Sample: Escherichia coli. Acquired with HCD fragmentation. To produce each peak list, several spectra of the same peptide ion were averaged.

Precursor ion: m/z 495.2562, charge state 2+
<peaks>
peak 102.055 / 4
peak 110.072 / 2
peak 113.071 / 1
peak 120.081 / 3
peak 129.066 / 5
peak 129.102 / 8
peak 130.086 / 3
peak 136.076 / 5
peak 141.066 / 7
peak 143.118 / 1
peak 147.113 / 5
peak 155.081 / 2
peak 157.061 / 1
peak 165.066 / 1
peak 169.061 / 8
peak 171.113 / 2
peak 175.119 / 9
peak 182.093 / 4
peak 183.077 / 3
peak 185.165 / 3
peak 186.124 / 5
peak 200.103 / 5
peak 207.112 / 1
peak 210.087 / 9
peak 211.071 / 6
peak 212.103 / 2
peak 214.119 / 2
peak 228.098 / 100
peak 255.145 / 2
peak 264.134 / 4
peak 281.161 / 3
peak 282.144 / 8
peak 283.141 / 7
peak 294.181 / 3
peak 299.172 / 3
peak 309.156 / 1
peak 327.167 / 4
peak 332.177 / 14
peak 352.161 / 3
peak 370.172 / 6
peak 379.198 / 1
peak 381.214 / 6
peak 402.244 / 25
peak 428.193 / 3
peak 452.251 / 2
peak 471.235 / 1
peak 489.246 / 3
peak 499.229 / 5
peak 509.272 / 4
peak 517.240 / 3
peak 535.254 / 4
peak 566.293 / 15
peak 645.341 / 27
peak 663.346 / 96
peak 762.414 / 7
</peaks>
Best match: (+42.01)-ANVPGGASFK (0.99)
PTMs: acetylation on the N-terminus
Monoisotopic mass: 988.4978 Da
Residues whose order the peaks leave open: A1-N2
Fragment matches:
* 147.113 = y1
* 294.181 = y2
* 381.214 = y3
* 452.251 = y4
* 509.272 = y5
* 566.293 = y6
* 663.346 = y7
* 332.177 = y7++
* 762.414 = y8
* 228.098 = b2
* 327.167 = b3
* 129.102 = y1-H2O
* 130.086 = y1-NH3
* 645.341 = y7-H2O
* 210.087 = b2-H2O
* 211.071 = b2-NH3
* 309.156 = b3-H2O
* 200.103 = a2
* 299.172 = a3
* 129.066 = int(GA)
* 155.081 = int(PG)
* 186.124 = int(NV-CO)
* 212.103 = int(PGG)
* 214.119 = int(NV)
* 283.141 = int(PGGA)
* 370.172 = int(PGGAS)
* 517.240 = int(PGGASF)
* 120.081 = Imm-F